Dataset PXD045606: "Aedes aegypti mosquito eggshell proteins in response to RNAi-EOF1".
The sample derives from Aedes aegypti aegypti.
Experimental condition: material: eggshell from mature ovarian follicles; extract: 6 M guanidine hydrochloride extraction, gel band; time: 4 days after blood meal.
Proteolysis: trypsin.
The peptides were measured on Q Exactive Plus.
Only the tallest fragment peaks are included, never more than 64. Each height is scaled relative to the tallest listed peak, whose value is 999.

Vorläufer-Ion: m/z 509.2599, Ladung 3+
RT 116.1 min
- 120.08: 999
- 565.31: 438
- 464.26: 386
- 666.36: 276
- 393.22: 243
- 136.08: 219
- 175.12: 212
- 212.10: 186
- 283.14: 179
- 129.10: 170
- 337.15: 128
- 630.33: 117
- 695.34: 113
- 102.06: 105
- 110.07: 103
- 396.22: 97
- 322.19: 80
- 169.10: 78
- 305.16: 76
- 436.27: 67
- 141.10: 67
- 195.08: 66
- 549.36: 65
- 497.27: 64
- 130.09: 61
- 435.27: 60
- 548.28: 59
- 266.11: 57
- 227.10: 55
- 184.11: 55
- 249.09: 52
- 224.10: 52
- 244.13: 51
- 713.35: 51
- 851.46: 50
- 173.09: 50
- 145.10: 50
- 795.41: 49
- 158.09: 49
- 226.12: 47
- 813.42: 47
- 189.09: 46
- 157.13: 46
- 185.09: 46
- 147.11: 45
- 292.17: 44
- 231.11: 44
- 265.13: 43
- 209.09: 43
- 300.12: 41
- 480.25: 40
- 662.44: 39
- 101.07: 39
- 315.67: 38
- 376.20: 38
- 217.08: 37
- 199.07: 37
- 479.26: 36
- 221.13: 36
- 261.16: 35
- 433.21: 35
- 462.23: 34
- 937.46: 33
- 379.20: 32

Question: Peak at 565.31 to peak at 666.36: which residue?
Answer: The residue matching the gap of 101.05 is threonine (T), residue mass 101.05.

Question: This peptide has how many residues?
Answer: A total of 14 residues.

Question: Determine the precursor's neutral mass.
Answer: Neutral mass = 3 × (m/z − 1.00728) = 1524.758 Da.

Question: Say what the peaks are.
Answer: y1 (175.12); y2 (322.19); y3 (393.22); y4 (464.26); y5 (565.31); y6 (666.36); y7 (813.42); b2 (212.10); b3 (283.14); b4 (396.22); b5 (497.27); b7 (713.35); y1-NH3 (158.09); y2-NH3 (305.16); y3-NH3 (376.20); y5-NH3 (548.28); y7-H2O (795.41); b2-NH3 (195.08); b3-H2O (265.13); b3-NH3 (266.11); b4-NH3 (379.20); b5-H2O (479.26); b5-NH3 (480.25); b7-H2O (695.34); a2 (184.11); int. PA-CO (141.10); int. TA-CO (145.10); int. PA (169.10); int. TA (173.09); int. TS (189.09); int. SE-H2O (199.07); int. SE (217.08); int. TAA-H2O (226.12); int. TAA (244.13); imm E (102.06); imm F (120.08)

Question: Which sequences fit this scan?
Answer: NPALTSEFTTAAFR
Est. probability: 99%

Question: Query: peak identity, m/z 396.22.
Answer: The ion observed at m/z 396.22 is b4. It represents the first 4 residues (NPAL), charge 1+.